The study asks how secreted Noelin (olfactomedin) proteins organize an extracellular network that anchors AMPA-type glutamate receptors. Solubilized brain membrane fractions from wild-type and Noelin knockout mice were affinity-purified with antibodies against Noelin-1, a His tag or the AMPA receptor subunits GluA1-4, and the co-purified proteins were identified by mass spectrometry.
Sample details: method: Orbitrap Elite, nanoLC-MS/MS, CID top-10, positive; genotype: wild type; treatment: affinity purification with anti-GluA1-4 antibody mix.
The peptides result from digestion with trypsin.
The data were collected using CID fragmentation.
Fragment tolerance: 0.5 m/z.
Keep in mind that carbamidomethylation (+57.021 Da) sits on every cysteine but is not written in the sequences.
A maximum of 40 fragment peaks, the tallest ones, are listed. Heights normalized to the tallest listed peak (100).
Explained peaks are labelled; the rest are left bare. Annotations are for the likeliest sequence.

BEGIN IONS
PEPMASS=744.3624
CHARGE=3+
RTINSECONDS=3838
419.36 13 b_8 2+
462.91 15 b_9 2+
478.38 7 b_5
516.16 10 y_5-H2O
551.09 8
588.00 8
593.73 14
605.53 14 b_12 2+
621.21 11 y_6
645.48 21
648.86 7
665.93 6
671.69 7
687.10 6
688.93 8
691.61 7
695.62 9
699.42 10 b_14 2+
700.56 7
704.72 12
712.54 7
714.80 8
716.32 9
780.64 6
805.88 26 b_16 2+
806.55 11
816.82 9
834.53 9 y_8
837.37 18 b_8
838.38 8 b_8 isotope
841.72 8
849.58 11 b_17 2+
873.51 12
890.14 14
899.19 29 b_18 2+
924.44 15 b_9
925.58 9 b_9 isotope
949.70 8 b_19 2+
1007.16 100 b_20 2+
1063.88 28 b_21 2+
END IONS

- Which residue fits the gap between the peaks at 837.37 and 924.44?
  Gap of 87.07 observed, consistent with residue mass 87.03 for serine (S).

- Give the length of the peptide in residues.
  A total of 22 residues.

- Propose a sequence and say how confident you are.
  AVHAVPYVSPGMGMNVSVTDLS
Conf.: firm, 99%
Close rivals: -

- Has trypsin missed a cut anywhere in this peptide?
  No missed cleavages.

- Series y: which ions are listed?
  y6 and y8.

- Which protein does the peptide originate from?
  Isoform 3 of Glutamate receptor 2 (Gria2, P23819-3, Mus musculus), residues 918 to 939 (not unique: other genes encoding it, 1).

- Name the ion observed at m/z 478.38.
  The m/z 478.38 peak is b_5, meaning the first 5 residues (AVHAV), charge 1+.